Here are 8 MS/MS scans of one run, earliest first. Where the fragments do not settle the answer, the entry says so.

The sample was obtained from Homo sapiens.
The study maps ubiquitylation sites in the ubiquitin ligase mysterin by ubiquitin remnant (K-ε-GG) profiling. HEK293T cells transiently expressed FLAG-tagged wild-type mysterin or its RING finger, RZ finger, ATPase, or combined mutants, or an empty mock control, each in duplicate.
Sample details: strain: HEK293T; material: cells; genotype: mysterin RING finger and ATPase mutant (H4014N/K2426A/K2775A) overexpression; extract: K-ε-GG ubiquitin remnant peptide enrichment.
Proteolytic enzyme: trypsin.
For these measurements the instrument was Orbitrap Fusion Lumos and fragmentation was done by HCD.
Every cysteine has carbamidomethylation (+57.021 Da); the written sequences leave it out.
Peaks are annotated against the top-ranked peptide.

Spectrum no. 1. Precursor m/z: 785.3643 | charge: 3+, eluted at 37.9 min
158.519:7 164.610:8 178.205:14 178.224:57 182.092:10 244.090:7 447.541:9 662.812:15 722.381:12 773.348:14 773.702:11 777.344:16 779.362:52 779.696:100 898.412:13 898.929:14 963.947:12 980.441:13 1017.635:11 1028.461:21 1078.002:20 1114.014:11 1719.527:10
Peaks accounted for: b2-H2O = 182.09, y12²⁺ = 662.81, y7 = 722.38, y14²⁺ = 777.34, p-H2O³⁺ = 779.36, p-NH3³⁺ = 779.70, y15²⁺ = 898.41, y16²⁺ = 963.95, y9 = 980.44, y17²⁺ = 1028.46, y18²⁺ = 1078.00
Top hit: QAVEMK[GG]NDKSEEEQSSSSVK
Estimated confidence: good
Close rivals: none

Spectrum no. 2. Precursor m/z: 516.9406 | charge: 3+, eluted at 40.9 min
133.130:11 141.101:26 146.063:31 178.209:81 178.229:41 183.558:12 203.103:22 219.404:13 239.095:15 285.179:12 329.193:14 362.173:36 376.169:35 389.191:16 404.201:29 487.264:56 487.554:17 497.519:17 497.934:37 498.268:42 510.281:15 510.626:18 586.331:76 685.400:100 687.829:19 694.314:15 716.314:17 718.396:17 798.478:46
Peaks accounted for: y3 = 329.19, b5²⁺ = 376.17, y5 = 487.26, y6 = 586.33, y7 = 685.40, y8 = 798.48
Top hit: K[GG]NCPHIVVGTPGR
Estimated confidence: good
Close rivals: none

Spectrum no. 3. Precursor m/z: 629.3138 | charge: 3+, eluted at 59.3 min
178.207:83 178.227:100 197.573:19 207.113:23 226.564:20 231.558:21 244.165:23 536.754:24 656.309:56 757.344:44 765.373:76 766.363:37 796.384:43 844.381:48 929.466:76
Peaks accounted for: y10²⁺ = 536.75, y6 = 656.31, y7 = 757.34, b13²⁺ = 766.36, y8 = 844.38, b7 = 929.47
Top hit: LPK[GG]DFVDLSTGEDAHK
Estimated confidence: good
Close rivals: none

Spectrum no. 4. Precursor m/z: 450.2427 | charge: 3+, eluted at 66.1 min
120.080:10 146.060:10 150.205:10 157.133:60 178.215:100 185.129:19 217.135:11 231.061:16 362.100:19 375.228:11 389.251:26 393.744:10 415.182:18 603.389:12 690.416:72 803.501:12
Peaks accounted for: a2 = 157.13, b2 = 185.13, internal-DD = 231.06, internal-DDM = 362.10, y2 = 389.25, y6-NH3²⁺ = 393.74, b4 = 415.18, y4 = 603.39, y5 = 690.42, y6 = 803.50
Top hit: ALDDMISTLK[GG]K
Estimated confidence: good
Close rivals: ALDDMISTLKK[GG] - speculative
Localization is not certain.

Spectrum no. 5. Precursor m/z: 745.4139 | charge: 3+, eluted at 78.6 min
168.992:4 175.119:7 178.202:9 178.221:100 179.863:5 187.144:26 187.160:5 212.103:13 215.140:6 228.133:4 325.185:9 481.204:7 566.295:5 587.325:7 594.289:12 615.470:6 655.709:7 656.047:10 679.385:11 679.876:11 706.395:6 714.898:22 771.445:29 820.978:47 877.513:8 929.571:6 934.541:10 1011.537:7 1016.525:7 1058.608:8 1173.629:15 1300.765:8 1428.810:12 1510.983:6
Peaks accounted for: y1 = 175.12, internal-PN = 212.10, internal-NI = 228.13, internal-PNI = 325.19, b5 = 481.20, a6 = 566.30, y10²⁺ = 587.33, b6 = 594.29, y18³⁺ = 655.71, y18³⁺ iso1 = 656.05, y12²⁺ = 679.39, y13-NH3²⁺ = 706.40, y13²⁺ = 714.90, y14²⁺ = 771.45, y15²⁺ = 820.98, y16²⁺ = 877.51, y17²⁺ = 934.54, y10 = 1173.63, y13 = 1428.81
Top hit: [Gln->pyro-Glu]-QASPNIVIALAGNK[GG]ADLASKR
Estimated confidence: tentative
Close rivals: [Gln->pyro-Glu]-QASPNIVIALAGNKADLASK[GG]R - speculative
Localization is not certain.

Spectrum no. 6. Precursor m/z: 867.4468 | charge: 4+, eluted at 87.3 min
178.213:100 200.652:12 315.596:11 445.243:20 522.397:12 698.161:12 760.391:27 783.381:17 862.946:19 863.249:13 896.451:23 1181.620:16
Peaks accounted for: y5 = 445.24, y8 = 760.39, b7 = 783.38, y16²⁺ = 862.95, b8 = 896.45
Top hit: VIHDNFGIVEGLM[Oxidation]TTVHAITATQK[GG]TVDGPSGK
Estimated confidence: tentative
Close rivals: none

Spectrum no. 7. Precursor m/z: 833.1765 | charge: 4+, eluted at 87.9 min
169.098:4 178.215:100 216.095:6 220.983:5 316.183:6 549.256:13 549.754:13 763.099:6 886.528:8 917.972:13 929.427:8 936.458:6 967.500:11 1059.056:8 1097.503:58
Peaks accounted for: internal-PA = 169.10, y9²⁺ = 549.26, y9²⁺ iso1 = 549.75, b16²⁺ = 917.97, y7 = 929.43, b8 = 936.46, b17²⁺ = 967.50, b19-NH3²⁺ = 1059.06, y9 = 1097.50
Top hit: MKEIAEAYLGK[GG]TVTNAVVTVPAYFNDSQR
Estimated confidence: tentative
Close rivals: MK[GG]EIAEAYLGKTVTNAVVTVPAYFNDSQR - speculative
Localization is not certain.

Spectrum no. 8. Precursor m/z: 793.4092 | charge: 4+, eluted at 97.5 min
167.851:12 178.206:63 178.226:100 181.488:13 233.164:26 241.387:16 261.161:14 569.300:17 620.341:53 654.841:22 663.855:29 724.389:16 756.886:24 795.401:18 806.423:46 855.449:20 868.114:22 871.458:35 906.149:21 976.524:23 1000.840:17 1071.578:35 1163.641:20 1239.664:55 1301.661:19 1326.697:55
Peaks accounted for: y10²⁺ = 569.30, y7 = 795.40, y16²⁺ = 855.45, y17²⁺ = 976.52, y26³⁺ = 1000.84, y20²⁺ = 1163.64, b23²⁺ = 1326.70
Top hit: AVASQLDCNFLK[GG]VVSSSIVDKYIGESAR
Estimated confidence: good
Close rivals: none